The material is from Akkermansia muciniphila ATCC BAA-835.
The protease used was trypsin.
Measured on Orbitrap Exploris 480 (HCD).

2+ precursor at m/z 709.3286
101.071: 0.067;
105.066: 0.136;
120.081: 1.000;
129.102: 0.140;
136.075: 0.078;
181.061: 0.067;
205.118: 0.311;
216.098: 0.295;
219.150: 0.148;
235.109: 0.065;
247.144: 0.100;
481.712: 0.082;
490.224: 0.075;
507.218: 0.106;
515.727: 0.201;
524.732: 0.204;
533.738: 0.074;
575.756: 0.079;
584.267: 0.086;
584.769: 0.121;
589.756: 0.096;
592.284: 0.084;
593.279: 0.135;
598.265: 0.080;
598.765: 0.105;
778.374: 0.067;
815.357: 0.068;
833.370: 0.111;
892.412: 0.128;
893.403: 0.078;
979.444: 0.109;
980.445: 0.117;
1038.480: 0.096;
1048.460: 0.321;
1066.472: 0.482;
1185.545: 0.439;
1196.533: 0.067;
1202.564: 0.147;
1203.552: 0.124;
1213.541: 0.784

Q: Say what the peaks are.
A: 205.118 [y(2)], 1202.564 [y(10)], 216.098 [b(2)], 592.284 [b(5)], 778.374 [b(6)], 892.412 [b(7)], 979.444 [b(8)], 490.224 [b(8)(2+)], 1066.472 [b(9)], 533.738 [b(9)(2+)], 1213.541 [b(10)], 1185.545 [y(10)-NH3], 593.279 [y(10)-NH3(2+)], 481.712 [b(8)-NH3(2+)], 1048.460 [b(9)-H2O], 524.732 [b(9)-H2O(2+)], 598.265 [b(10)-H2O(2+)], 598.765 [b(10)-NH3(2+)], 1038.480 [a(9)], 219.150 [internal-FV-CO], 235.109 [internal-SF], 247.144 [internal-FV], 101.071 [immonium Q], 120.081 [immonium F], 136.075 [immonium Y], 980.445 [b(8) 13C]

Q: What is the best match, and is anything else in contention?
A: SQGYRWNSSFVS
Confidence: 0.99

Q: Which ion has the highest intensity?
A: m/z 120.081, ion immonium F, the immonium ion of phenylalanine.

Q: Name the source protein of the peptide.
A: Two component transcriptional regulator, winged helix family (Amuc_1728, B2UMJ0), residues 223 to 234.